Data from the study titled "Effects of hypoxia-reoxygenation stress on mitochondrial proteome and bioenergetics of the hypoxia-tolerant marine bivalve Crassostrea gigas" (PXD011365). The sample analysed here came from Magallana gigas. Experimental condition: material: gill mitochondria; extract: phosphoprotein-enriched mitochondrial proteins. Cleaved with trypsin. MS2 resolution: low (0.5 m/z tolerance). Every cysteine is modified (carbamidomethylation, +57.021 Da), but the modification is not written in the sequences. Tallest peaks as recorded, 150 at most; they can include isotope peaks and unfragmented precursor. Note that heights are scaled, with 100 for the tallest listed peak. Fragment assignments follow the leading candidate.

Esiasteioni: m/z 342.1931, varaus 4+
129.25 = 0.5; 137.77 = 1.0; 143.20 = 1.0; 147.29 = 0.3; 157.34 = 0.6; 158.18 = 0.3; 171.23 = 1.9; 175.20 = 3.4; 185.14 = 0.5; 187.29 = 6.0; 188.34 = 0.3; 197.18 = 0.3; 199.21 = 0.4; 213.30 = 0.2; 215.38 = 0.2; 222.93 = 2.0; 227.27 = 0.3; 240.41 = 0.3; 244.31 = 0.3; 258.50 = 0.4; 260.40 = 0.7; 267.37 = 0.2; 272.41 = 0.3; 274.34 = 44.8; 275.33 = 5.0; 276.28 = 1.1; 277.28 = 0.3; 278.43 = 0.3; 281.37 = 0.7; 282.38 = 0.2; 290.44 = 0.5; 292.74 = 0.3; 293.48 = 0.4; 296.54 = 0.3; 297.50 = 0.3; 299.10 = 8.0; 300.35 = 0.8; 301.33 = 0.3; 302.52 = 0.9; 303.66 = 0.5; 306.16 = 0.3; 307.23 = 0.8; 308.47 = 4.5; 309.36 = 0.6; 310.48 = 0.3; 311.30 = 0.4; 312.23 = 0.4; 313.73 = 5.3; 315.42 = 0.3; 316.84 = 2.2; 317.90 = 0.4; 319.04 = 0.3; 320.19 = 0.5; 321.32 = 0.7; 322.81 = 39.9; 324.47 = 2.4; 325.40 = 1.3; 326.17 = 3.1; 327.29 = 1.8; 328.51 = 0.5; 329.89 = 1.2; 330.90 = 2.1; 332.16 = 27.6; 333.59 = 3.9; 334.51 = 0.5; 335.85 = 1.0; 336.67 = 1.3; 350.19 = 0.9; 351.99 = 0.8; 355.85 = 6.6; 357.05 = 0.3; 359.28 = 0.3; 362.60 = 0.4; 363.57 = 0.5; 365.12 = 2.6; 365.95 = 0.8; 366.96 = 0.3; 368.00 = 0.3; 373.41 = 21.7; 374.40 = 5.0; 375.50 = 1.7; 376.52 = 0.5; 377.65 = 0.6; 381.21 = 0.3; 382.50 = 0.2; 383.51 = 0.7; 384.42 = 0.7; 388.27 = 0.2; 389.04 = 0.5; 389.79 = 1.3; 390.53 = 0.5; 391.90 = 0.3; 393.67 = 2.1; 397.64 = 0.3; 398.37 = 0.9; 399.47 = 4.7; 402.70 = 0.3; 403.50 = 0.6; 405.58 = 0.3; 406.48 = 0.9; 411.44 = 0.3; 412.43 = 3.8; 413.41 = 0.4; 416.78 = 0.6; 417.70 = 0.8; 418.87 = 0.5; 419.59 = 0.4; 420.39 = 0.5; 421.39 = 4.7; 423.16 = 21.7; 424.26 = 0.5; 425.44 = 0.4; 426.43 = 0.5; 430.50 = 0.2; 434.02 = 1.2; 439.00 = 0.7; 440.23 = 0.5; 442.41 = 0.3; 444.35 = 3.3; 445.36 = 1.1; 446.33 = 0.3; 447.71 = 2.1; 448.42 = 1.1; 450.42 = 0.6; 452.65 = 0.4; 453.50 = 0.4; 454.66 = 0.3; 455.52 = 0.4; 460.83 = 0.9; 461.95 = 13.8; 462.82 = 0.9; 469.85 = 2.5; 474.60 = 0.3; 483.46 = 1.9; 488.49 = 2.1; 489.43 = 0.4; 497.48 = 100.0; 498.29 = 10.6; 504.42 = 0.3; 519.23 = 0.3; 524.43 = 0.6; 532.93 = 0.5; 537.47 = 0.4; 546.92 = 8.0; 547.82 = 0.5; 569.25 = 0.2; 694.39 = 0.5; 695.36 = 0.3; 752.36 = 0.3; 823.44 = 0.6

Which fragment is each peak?
y1 +R = 175.20, y2 +V = 274.34, y3 +V = 373.41, y3 2+ = 187.29, y4 +A = 444.35, y4 2+ = 222.93, y8 2+ = 469.85, y11 3+ +AEK = 423.16, b7 2+ = 412.43, b8 2+ +V = 461.95, b9 2+ +A = 497.48, b9 3+ = 332.16, b10 2+ +V = 546.92, y3 M+1 = 374.40, y4 M+1 = 445.36

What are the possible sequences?
VAEKEHEVAVVR, probability 0.99

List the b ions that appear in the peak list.
b7, b8, b9 and b10.

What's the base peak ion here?
The ion at m/z 497.48 is b9 2+, corresponding to the first 9 residues (VAEKEHEVA), charge 2+.

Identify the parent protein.
2-oxoglutarate dehydrogenase, mitochondrial (A0A8W8HM48), residues 889 to 900 (not unique: other genes encoding it, 4).

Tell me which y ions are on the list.
y1, y2, y3, y4, y8 and y11.